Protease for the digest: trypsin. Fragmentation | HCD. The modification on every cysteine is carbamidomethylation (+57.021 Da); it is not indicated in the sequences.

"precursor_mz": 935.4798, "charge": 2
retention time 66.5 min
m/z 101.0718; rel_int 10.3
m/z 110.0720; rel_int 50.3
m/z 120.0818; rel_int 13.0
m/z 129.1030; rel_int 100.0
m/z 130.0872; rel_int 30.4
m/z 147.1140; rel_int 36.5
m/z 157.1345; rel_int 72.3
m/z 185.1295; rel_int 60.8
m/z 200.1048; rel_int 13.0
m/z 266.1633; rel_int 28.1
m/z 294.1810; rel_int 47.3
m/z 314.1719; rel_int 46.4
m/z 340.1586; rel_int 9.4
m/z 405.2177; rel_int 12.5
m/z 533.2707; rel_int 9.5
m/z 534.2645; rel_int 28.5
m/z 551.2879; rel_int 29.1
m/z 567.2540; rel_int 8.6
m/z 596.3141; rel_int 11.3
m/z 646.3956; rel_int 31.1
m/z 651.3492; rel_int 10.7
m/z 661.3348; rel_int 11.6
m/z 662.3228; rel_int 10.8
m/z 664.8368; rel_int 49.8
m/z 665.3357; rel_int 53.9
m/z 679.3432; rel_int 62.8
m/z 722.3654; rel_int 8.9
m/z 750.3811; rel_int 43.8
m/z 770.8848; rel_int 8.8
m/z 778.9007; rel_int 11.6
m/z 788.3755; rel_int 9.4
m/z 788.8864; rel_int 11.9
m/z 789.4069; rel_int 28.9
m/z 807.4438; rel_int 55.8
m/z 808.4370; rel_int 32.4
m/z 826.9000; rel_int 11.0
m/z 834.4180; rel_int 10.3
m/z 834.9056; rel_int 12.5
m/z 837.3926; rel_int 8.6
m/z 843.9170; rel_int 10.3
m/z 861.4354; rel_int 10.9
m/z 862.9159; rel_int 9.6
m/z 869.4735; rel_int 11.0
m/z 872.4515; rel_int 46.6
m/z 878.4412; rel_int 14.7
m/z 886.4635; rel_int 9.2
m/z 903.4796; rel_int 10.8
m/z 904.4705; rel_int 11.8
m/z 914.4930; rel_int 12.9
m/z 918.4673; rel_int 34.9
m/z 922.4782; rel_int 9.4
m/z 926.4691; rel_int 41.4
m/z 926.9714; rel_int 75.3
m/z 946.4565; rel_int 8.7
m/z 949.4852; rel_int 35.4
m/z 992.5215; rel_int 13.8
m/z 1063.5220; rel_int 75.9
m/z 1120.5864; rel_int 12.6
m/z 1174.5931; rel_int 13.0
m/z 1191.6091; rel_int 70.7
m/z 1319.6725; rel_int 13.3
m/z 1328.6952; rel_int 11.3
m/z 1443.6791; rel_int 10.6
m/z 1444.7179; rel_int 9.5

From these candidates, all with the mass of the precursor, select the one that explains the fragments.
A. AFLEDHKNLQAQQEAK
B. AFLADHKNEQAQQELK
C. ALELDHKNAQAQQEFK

The answer is C. b and y ions with a match: 2 for A, 1 for B and 22 for C.

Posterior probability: 99%
Ions assigned:
101.0718: immonium Q
110.0720: immonium H
120.0818: immonium F
129.1030: y1-H2O
130.0872: y1-NH3
147.1140: y1
157.1345: a2
185.1295: b2
200.1048: internal AQ
266.1633: internal HK
294.1810: y2
314.1719: b3
405.2177: y3-H2O
533.2707: y4-H2O
534.2645: y4-NH3
551.2879: y4
596.3141: b11^2
651.3492: b12-H2O^2
661.3348: b6-H2O
662.3228: y5-NH3
664.8368: y11^2
665.3357: y11^2+i
679.3432: b6
722.3654: y12^2
750.3811: y6
778.9007: y13^2
788.8864: b14^2
807.4438: b7
834.4180: y14-H2O^2
834.9056: y14-NH3^2
878.4412: y7
903.4796: b8-H2O
904.4705: b8-NH3
926.4691: prec-H2O^2
926.9714: prec-NH3^2
949.4852: y8
992.5215: b9
1063.5220: y9
1120.5864: b10
1174.5931: b11-NH3
1191.6091: b11
1319.6725: b12
1328.6952: y11
1443.6791: y12